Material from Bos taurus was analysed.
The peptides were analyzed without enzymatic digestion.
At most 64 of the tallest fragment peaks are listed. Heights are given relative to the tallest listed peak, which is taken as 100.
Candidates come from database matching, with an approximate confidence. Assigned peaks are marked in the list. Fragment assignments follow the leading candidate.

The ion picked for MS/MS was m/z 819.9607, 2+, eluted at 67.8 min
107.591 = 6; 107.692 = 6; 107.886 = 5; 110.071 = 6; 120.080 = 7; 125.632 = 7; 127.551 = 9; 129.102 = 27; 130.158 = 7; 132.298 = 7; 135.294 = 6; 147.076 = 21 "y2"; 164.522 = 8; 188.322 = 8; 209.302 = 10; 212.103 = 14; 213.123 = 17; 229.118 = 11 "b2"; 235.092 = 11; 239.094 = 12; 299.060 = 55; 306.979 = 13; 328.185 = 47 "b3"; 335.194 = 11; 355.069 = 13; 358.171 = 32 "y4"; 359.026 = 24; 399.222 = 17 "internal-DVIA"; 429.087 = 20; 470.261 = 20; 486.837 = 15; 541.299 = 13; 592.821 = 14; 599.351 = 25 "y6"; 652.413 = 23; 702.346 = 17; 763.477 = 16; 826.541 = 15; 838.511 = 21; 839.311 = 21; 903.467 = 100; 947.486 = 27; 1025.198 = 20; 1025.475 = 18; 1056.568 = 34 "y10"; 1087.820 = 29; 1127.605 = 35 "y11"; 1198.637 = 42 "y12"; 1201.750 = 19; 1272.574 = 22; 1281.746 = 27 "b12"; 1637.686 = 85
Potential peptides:
1. IDVIAATENIKLPNAG - 99%
Modified residues: none
Molecular formula: C72H123N19O24
Monoisotopic mass: 1637.8988 Da
Precursor error: +4.9 ppm
Residues whose order the peaks leave open: I1-D2, T7-I10, K11-L12, P13-N14, A15-G16